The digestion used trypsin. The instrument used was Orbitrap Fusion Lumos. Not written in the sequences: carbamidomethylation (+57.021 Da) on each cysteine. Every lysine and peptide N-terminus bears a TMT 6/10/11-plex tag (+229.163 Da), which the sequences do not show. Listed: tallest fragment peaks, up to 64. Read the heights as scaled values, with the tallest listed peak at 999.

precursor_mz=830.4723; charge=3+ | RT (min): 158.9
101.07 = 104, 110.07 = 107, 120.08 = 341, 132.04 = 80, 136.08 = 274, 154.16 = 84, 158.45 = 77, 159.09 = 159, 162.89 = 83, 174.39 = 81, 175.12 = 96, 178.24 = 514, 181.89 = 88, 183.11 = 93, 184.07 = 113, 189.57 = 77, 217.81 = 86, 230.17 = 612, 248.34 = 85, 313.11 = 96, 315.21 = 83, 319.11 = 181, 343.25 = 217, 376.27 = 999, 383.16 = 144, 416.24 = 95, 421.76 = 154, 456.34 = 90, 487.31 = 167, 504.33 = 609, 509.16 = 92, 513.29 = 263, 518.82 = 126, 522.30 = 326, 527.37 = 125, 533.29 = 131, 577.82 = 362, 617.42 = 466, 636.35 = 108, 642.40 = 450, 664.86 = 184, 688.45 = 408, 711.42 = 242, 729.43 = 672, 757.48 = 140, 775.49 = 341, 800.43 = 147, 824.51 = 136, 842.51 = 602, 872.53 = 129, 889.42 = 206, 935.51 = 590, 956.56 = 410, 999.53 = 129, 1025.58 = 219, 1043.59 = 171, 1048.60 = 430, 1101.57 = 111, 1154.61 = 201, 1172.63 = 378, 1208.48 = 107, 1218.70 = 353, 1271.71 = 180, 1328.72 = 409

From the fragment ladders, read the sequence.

The uncharged mass of the precursor at m/z 830.4723 (3+) is 2488.395 Da.

y series, read from the C-terminus, beginning at water plus a proton (19.018):
y1 376.27: +357.25 = K(+229.16)
y2 504.33: +128.06 = Q
y3 617.42: +113.09 = L/I
y4 688.45: +71.03 = A
y5 775.49: +87.04 = S
y6 935.51: +160.02 = C(+57.02)
y7 1048.60: +113.09 = L/I
y9 1218.70: +170.10 = a gap (could be A + V, or G + L/I, in either order)
Delta (MH+ - last y): 1270.70 = a gap, not read here

Reading the b ions from the N-terminus, with a proton (1.007) as the start:
b1 343.25: +342.24 = L/I with the terminal +229.16
b2 456.34: +113.09 = L/I
b3 527.37: +71.03 = A
b4 642.40: +115.03 = D
b5 729.43: +87.03 = S
b6 842.51: +113.08 = L/I
b7 956.56: +114.05 = N
b8 1043.59: +87.03 = S
b9 1172.63: +129.04 = E
b10 1271.71: +99.08 = V
b11 1328.72: +57.01 = G

Joining the ladders at b 1328.72 and y 1048.60: 113.09 = L/I

The matching sequence is ILADSINSEVGILCSALQK, which has a calculated mass of 2488.398 Da. The masses do not tell L from I, so that choice is not read from the ladders.

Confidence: 0.99
Fragment ions: y1 +K = 376.27, y2 +Q = 504.33, y3 +L = 617.42, y4 +A = 688.45, y5 +S = 775.49, y6 +C = 935.51, y7 +L = 1048.60, y9 +GI = 1218.70, b1 +I = 343.25, b2 +L = 456.34, b3 +A = 527.37, b4 +D = 642.40, b5 +S = 729.43, b6 +I = 842.51, b7 +N = 956.56, b8 +S = 1043.59, b9 +E = 1172.63, b10 +V = 1271.71, b11 +G = 1328.72, y2-NH3 = 487.31, y5-H2O = 757.48, b5-H2O = 711.42, b6-H2O = 824.51, b8-H2O = 1025.58, b9-H2O = 1154.61, internal CSA = 319.11, imm(Q) = 101.07, intact tag = 230.17